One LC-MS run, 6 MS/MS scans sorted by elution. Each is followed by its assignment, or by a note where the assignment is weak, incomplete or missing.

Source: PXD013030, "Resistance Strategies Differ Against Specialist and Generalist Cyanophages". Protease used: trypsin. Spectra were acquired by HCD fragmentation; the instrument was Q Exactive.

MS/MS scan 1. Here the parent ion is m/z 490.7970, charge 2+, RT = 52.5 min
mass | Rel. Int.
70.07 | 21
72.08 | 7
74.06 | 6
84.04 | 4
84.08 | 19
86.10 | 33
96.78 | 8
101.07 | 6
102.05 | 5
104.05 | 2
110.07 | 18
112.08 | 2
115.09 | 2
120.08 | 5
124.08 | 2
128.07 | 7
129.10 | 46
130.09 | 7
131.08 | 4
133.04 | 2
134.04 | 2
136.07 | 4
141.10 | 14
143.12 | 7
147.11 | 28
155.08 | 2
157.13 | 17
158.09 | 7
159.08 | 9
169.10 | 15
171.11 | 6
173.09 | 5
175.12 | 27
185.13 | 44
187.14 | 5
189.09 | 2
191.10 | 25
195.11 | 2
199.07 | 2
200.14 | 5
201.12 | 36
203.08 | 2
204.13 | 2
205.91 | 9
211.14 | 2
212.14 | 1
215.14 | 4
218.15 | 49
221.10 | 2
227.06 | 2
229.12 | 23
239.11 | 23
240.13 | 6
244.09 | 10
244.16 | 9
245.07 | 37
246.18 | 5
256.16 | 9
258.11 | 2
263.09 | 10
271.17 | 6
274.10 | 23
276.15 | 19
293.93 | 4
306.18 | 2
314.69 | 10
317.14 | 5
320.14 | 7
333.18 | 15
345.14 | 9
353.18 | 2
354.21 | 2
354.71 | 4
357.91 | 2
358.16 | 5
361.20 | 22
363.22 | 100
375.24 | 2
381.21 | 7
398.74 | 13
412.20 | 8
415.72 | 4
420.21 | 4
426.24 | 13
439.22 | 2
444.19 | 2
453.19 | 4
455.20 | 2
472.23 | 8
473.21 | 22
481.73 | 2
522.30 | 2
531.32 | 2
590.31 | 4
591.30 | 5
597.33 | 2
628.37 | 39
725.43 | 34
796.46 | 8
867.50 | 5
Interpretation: LAAPPAAK(cam)GK
Probability correct: 70%
Neutral mass: 979.579 Da
Assigned peaks: 70.07 [imm P]; 84.08 [imm K-NH3]; 86.10 [imm L/I]; 129.10 [y(1)-H2O+]; 130.09 [y(1)-NH3+]; 147.11 [y(1)+]; 157.13 [a(2)+]; 185.13 [b(2)+]; 204.13 [y(2)+]; 240.13 [int AAP]; 256.16 [b(3)+]; 314.69 [y(6)++]; 363.22 [y(7)++]; 398.74 [y(8)++]; 522.30 [int PPAAK(cam)]; 531.32 [y(5)+]; 628.37 [y(6)+]; 725.43 [y(7)+]; 796.46 [y(8)+]; 867.50 [y(9)+]

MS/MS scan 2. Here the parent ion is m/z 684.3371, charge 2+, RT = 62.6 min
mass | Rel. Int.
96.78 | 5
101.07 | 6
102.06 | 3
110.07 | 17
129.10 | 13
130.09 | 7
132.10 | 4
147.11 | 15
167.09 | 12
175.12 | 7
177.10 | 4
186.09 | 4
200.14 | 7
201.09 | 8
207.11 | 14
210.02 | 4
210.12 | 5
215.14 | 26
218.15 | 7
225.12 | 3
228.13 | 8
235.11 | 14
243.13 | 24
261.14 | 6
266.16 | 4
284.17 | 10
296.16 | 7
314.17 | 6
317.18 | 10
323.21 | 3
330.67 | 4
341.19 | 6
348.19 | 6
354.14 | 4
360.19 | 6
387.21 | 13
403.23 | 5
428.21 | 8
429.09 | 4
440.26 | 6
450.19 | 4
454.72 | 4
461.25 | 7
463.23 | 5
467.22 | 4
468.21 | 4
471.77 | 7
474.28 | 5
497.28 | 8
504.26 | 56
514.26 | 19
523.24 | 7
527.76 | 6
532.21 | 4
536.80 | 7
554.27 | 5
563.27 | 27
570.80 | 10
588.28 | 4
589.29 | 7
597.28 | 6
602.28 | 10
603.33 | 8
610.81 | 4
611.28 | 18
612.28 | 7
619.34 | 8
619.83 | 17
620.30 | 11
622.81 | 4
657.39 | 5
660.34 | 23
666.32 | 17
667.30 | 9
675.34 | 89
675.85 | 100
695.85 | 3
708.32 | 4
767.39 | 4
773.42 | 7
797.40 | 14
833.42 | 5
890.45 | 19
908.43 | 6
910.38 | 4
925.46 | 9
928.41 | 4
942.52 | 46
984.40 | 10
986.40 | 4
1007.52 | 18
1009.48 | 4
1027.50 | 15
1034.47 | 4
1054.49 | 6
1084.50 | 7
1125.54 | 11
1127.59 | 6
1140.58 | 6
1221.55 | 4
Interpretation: ELAEQHYGVH(cam)K
Probability correct: 50%
Neutral mass: 1366.660 Da
Assigned peaks: 101.07 [imm Q]; 102.06 [a(1)+]; 110.07 [imm H]; 129.10 [y(1)-H2O+]; 130.09 [y(1)-NH3+]; 147.11 [y(1)+]; 215.14 [a(2)+]; 225.12 [b(2)-H2O+]; 243.13 [b(2)+]; 296.16 [b(3)-H2O+]; 314.17 [b(3)+]; 330.67 [y(5)++]; 341.19 [y(2)+]; 440.26 [y(3)+]; 454.72 [y(7)-NH3++]; 463.23 [y(7)++]; 497.28 [y(4)+]; 527.76 [y(8)++]; 554.27 [y(9)-H2O++]; 563.27 [y(9)++]; 602.28 [b(10)-H2O++]; 610.81 [y(10)-H2O++]; 611.28 [b(10)++]; 660.34 [y(5)+]; 675.34 [precursor-H2O++]; 675.85 [precursor-H2O++ 13C]; 708.32 [b(6)+]; 797.40 [y(6)+]; 908.43 [y(7)-NH3+]; 925.46 [y(7)+]; 928.41 [b(8)+]; 1009.48 [b(9)-H2O+]; 1054.49 [y(8)+]; 1125.54 [y(9)+]; 1221.55 [b(10)+]

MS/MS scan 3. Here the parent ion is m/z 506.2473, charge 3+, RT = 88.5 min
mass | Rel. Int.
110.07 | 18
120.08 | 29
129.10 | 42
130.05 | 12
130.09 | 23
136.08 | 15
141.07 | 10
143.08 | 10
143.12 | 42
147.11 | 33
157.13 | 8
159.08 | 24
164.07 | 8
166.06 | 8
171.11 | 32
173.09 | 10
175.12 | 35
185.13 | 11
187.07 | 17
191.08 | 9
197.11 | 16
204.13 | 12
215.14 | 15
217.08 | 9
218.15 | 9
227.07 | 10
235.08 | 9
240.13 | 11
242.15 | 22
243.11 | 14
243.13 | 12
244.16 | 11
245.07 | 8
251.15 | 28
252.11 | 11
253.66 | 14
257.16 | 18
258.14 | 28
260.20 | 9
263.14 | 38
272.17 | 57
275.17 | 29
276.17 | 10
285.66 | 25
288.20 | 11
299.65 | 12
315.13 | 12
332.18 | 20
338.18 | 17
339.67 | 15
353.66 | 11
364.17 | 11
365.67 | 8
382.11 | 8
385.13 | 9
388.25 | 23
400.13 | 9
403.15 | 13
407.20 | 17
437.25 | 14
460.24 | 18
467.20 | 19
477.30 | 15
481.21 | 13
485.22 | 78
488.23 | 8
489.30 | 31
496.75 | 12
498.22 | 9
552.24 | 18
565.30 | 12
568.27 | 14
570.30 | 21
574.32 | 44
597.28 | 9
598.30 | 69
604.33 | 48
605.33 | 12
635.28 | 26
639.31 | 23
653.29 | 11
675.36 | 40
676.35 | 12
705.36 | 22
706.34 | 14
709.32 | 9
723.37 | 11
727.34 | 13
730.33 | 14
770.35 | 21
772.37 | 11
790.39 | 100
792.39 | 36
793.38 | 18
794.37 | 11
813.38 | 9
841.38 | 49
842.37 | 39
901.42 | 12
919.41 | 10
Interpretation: NHGTAATASMADQLK as its M+1 isotope
Probability correct: 99%
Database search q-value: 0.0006 | Neutral mass: 1515.720 Da (M+1 peak)
Assigned peaks: 110.07 [imm H]; 129.10 [y(1)-H2O+]; 130.09 [y(1)-NH3+]; 147.11 [y(1)+]; 252.11 [b(2)+]; 260.20 [y(2)+]; 353.66 [b(8)-H2O++]; 388.25 [y(3)+]; 481.21 [b(5)+]; 498.22 [b(11)-H2O++]; 552.24 [b(6)+]; 574.32 [y(5)+]; 635.28 [b(7)-H2O+]; 653.29 [b(7)+]; 705.36 [y(6)+]; 792.39 [y(7)+]

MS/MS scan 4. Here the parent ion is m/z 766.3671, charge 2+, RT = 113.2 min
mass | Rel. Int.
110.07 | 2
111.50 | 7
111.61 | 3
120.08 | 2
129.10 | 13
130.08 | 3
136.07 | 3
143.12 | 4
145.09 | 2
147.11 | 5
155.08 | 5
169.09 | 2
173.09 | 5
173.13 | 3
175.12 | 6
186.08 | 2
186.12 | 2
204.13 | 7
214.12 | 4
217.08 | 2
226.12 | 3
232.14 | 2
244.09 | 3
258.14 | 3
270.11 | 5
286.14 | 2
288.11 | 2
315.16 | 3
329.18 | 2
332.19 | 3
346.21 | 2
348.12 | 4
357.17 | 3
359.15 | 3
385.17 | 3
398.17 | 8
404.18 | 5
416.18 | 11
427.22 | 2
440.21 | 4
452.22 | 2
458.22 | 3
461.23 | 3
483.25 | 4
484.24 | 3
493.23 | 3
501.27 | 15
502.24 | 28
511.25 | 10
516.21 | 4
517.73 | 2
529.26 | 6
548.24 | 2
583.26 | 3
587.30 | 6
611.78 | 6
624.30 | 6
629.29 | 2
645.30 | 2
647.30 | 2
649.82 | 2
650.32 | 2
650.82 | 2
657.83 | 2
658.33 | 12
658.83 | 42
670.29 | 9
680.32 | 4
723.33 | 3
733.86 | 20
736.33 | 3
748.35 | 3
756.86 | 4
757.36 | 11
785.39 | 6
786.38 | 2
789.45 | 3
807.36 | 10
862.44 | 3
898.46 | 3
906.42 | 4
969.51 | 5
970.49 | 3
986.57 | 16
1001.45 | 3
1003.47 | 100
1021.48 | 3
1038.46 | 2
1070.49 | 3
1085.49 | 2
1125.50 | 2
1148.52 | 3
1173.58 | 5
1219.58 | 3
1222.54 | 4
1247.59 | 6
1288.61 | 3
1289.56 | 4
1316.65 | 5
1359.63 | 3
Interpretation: KLGM(ox)SQFFDEQGK as its M+1 isotope
Probability correct: 75%
Neutral mass: 1530.720 Da (M+1 peak)
Assigned peaks: 120.08 [imm F]; 129.10 [y(1)-H2O+]; 130.08 [y(1)-NH3+]; 147.11 [y(1)+]; 186.12 [y(2)-H2O+]; 204.13 [y(2)+]; 315.16 [y(3)-NH3+]; 332.19 [y(3)+]; 461.23 [y(4)+]; 723.33 [y(6)+]; 733.86 [precursor-CH4SO++]; 756.86 [precursor-H2O++]; 757.36 [precursor-NH3++]; 1070.49 [b(9)+]; 1085.49 [y(9)+]; 1289.56 [y(11)+]

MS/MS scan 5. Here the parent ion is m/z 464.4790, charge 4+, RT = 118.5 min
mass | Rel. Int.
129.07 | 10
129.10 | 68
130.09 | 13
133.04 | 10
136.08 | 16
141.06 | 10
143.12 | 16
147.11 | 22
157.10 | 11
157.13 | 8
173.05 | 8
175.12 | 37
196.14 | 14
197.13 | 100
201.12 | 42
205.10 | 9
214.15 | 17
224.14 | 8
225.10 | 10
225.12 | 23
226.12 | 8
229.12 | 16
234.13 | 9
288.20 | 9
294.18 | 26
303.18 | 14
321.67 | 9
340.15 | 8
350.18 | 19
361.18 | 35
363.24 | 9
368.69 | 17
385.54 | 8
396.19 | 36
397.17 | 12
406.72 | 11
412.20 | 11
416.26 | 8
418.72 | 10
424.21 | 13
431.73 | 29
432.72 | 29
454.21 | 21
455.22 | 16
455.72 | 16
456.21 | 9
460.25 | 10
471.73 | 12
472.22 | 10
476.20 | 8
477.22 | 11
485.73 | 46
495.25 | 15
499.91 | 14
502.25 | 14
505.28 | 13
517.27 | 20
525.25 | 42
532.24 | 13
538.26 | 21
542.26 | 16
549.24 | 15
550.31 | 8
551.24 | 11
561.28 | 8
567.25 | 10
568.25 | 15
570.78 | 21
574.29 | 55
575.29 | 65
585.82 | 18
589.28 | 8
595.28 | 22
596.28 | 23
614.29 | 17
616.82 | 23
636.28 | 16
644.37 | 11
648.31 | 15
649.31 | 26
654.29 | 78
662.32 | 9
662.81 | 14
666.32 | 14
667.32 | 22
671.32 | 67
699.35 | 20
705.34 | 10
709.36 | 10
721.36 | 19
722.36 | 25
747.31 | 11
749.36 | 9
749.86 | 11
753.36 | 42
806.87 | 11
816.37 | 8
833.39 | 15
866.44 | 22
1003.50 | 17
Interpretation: QLDGVNSHHIVEAC(cam)FK as its M+1 isotope
Probability correct: 99%
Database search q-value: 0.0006 | Neutral mass: 1853.887 Da (M+1 peak)
Assigned peaks: 129.10 [y(1)-H2O+]; 130.09 [y(1)-NH3+]; 133.04 [imm C(cam)]; 147.11 [y(1)+]; 214.15 [a(2)+]; 224.14 [b(2)-H2O+]; 225.12 [b(2)-NH3+]; 294.18 [y(2)+]; 340.15 [b(3)-NH3+]; 396.19 [b(4)-H2O+]; 397.17 [b(4)-NH3+]; 454.21 [y(3)+]; 476.20 [int NSHH]; 485.73 [b(9)-H2O++]; 495.25 [b(5)-H2O+]; 499.91 [y(13)+++]; 502.25 [y(8)++]; 525.25 [y(4)+]; 538.26 [y(14)+++]; 542.26 [b(10)-H2O++]; 570.78 [y(9)++]; 614.29 [y(10)++]; 636.28 [y(5)-H2O+]; 654.29 [y(5)+]; 662.32 [y(11)-H2O++]; 662.81 [y(11)-NH3++]; 671.32 [y(11)++]; 749.36 [y(13)++]; 749.86 [y(13)++ 13C]; 753.36 [y(6)+]; 806.87 [y(14)++]; 833.39 [b(8)-H2O+]; 866.44 [y(7)+]; 1003.50 [y(8)+]

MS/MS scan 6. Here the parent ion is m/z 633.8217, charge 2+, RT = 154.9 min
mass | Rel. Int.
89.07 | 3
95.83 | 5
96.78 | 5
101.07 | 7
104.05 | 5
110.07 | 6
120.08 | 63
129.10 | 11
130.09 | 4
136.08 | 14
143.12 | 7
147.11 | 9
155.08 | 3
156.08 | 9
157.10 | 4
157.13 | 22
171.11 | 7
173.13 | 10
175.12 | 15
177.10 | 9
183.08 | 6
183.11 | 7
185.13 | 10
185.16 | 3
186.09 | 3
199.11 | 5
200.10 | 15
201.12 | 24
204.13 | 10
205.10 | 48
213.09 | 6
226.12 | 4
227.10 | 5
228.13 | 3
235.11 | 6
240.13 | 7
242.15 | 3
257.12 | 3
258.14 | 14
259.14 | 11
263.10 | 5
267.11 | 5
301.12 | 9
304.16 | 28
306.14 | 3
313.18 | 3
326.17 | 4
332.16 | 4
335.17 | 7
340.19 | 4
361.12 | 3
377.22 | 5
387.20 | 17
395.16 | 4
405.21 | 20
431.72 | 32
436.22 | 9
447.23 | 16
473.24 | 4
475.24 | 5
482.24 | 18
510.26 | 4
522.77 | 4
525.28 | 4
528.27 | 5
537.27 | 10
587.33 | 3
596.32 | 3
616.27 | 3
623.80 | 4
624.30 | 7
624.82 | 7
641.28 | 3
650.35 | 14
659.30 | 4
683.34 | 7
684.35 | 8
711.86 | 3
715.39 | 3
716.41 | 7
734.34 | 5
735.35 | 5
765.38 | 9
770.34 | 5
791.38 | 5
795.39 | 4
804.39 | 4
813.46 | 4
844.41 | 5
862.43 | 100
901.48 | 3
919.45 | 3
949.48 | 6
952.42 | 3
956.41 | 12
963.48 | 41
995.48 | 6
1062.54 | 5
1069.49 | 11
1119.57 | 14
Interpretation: FGVTPDLTTMGK
Probability correct: 99%
Mass error: -2.9 ppm | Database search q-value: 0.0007 | Neutral mass: 1265.629 Da | Specificity: one end was not made by the enzyme
Assigned peaks: 104.05 [imm M]; 120.08 [imm F]; 129.10 [y(1)-H2O+]; 130.09 [y(1)-NH3+]; 147.11 [y(1)+]; 157.10 [int GV]; 171.11 [int TP-CO]; 173.13 [int VT-CO]; 177.10 [a(2)+]; 183.11 [int VT-H2O]; 199.11 [int TP]; 201.12 [int VT]; 204.13 [y(2)+]; 205.10 [b(2)+]; 213.09 [int PD]; 240.13 [int GVT-H2O]; 258.14 [int GVT]; 304.16 [b(3)+]; 326.17 [int PDL]; 335.17 [y(3)+]; 377.22 [a(4)+]; 387.20 [b(4)-H2O+]; 405.21 [b(4)+]; 431.72 [y(8)++]; 436.22 [y(4)+]; 473.24 [y(9)-H2O++]; 482.24 [y(9)++]; 522.77 [y(10)-H2O++]; 537.27 [y(5)+]; 624.82 [precursor-H2O++]; 650.35 [y(6)+]; 659.30 [int PDLTTM]; 765.38 [y(7)+]; 844.41 [y(8)-H2O+]; 862.43 [y(8)+]; 963.48 [y(9)+]; 1062.54 [y(10)+]; 1119.57 [y(11)+]